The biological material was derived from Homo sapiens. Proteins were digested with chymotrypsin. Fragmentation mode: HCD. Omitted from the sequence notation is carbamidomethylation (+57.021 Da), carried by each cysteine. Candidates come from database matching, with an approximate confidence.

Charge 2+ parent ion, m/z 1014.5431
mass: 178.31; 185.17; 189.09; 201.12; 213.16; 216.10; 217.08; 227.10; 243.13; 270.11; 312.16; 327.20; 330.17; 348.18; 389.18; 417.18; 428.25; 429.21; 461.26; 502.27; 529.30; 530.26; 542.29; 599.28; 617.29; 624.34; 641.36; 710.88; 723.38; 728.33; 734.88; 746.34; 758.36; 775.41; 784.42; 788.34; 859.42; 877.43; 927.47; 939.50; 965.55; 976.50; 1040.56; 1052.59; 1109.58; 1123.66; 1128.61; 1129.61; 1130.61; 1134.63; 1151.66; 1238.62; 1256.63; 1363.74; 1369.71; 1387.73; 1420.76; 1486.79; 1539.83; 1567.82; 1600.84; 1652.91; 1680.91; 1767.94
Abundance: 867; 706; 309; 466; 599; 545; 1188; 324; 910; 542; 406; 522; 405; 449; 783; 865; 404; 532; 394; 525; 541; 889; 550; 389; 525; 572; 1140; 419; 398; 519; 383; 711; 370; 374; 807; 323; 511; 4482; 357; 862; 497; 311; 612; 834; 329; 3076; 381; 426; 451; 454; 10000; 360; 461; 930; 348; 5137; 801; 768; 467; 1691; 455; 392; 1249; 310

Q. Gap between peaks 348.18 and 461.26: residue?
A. The spacing of 113.08 matches leucine or isoleucine (L/I), whose residue mass is 113.08.

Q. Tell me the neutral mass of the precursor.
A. The expression (m/z − 1.00728) × 2 evaluates to 2027.072 Da.

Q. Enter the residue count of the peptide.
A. The peptide has 19 residues.

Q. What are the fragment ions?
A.
mz,ion
348.18,y3
461.26,y4
877.43,y8
976.50,y9
1387.73,y13
1486.79,y14
1600.84,y15
213.16,b2
327.20,b3
428.25,b4
542.29,b5
641.36,b6
965.55,b9
1052.59,b10
1151.66,b11
1363.74,b13
1420.76,b14
710.88,b14^2
1567.82,b15
784.42,b15^2
1680.91,b16
1767.94,b17
243.13,y2-18
330.17,y3-18
859.42,y8-18
1369.71,y13-18
624.34,b6-17
1134.63,b11-17
775.41,b15-18^2
185.17,a2
1123.66,a11
1539.83,a15
1652.91,a16
189.09,internal-SE-28
201.12,internal-LS
216.10,internal-NT
217.08,internal-SE
270.11,internal-PDG
312.16,internal-VPD
417.18,internal-PDGF
429.21,internal-VNTN
530.26,internal-PDGFL
617.29,internal-PDGFLS

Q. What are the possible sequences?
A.
#1 IVNTNVPRASVPDGFLSEL (prob. 0.99)

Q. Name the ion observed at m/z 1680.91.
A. The ion b16 gives the peak at m/z 1680.91; it corresponds to the first 16 residues (IVNTNVPRASVPDGFL), charge 1+.